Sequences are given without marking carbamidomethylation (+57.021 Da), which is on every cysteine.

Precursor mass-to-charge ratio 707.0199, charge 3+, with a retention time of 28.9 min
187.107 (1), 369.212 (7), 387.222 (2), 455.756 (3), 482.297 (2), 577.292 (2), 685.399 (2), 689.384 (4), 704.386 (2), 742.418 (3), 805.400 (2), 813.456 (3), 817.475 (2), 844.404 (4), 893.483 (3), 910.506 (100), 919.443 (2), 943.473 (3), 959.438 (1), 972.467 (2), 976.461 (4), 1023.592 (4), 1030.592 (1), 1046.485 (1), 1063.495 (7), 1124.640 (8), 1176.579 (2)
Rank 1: SDGVKDELVLSGNDIESVSR
Confidence: 0.90
Close rivals: none close
Calculated mass: 2118.0441 Da; Error: -2.9 ppm; Explained intensity: 15%; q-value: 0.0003; Protein match: Large ribosomal subunit protein uL6 alpha-beta domain-containing protein (PPAR00522_LOCUS15896, A0A6U0XEJ6); Location: 138-157; Measured neutral mass: 2118.038 Da
Peaks accounted for: y5 at 577.29 | y7 at 805.40 | b8 at 844.40 | y8 at 919.44 | b9 at 943.47 | y9-NH3 at 959.44 | y9 at 976.46 | y10 at 1063.50 | y11 at 1176.58

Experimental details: Organism(s): Polytomella sp. SAG 198.80. Sample details: strain: SAG 198.80; material: cells; medium: HBP medium with butyrate (1 gC/L); time: exponential growth phase. The digest was prepared with trypsin. For these measurements the instrument was Q Exactive HF.